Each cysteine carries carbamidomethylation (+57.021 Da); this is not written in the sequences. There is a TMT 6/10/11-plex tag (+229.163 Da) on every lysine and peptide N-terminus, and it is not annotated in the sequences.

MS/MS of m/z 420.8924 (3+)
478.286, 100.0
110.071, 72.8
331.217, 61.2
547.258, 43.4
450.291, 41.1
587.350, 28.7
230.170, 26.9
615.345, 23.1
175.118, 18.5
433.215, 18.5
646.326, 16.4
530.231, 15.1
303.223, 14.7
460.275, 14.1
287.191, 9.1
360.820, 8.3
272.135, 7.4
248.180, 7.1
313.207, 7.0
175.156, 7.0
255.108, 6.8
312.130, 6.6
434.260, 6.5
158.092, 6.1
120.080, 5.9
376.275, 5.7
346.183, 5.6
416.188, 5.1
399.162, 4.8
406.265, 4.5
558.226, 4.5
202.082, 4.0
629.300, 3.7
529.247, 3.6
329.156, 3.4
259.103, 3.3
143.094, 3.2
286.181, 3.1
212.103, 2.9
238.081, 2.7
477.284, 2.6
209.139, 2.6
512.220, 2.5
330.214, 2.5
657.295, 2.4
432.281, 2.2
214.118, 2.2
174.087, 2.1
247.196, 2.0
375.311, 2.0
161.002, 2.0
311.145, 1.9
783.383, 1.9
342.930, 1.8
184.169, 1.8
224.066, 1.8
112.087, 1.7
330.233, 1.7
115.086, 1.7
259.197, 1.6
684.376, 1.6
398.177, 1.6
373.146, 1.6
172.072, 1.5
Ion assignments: 110.07 Imm-H; 112.09 Imm-R-17; 120.08 Imm-F; 158.09 y1-17; 172.07 int(GN); 174.09 int(NS-28); 175.12 y1; 202.08 int(NS); 214.12 int(VN); 230.17 whole tag; 259.10 int(NSG); 272.14 y2-17; 303.22 a1; 329.16 y3-17; 331.22 b1; 346.18 y3; 373.15 int(NSGN); 416.19 y4-17; 433.22 y4; 450.29 a2; 460.28 b2-18; 478.29 b2; 529.25 y5-18; 530.23 y5-17; 547.26 y5; 587.35 a3; 615.35 b3; 629.30 y6-17; 646.33 y6; 783.38 y7
ID: TFHVNSGNR (99%)
Molecular formula: C51[13C]4H86N17[15N]O16; Monoisotopic mass: 1259.6574 Da; Measured neutral mass: 1259.655 Da

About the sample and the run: Derived from Mus musculus. Sample conditions: strain: C57BL/6J; genotype: wild type. The proteins had been digested by trypsin. The experiment used Orbitrap Fusion Lumos as its mass spectrometer.